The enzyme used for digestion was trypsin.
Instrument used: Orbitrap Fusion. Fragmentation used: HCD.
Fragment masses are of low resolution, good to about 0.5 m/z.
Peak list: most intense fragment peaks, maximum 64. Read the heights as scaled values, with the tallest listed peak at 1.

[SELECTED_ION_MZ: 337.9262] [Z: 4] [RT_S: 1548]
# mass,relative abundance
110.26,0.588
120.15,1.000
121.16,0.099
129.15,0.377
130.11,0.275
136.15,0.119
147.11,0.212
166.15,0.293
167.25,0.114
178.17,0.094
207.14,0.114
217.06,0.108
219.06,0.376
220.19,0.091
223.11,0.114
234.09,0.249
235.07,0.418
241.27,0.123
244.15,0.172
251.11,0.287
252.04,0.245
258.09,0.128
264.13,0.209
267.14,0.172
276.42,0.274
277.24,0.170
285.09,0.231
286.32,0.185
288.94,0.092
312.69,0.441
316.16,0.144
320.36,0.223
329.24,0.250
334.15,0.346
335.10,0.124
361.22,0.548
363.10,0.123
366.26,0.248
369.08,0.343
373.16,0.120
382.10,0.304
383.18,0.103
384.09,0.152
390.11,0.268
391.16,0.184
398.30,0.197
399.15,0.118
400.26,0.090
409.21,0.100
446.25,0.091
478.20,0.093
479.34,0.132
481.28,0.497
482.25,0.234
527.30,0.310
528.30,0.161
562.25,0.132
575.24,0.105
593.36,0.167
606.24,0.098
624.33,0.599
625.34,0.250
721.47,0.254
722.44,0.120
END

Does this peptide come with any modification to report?
None to report.

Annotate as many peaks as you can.
y1 +K 147.11; y3 +NE 390.11; y4 +H 527.30; y5 +P 624.33; y5^2 312.69; y6 +P 721.47; y6^2 361.22; y9^3 +HFV 369.08; b3 +MIH 382.10; y1-H2O 129.15; immonium H 110.26; immonium F 120.15; b3 13C 383.18; y5 13C 625.34; y6 13C 722.44

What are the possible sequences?
MIHFVPPHNEK
Estimated confidence: almost certain, 98%

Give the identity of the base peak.
Peak at m/z 120.15, assigned immonium F: the immonium ion of phenylalanine.

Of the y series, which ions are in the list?
y1, y3, y4, y5, y6 and y9.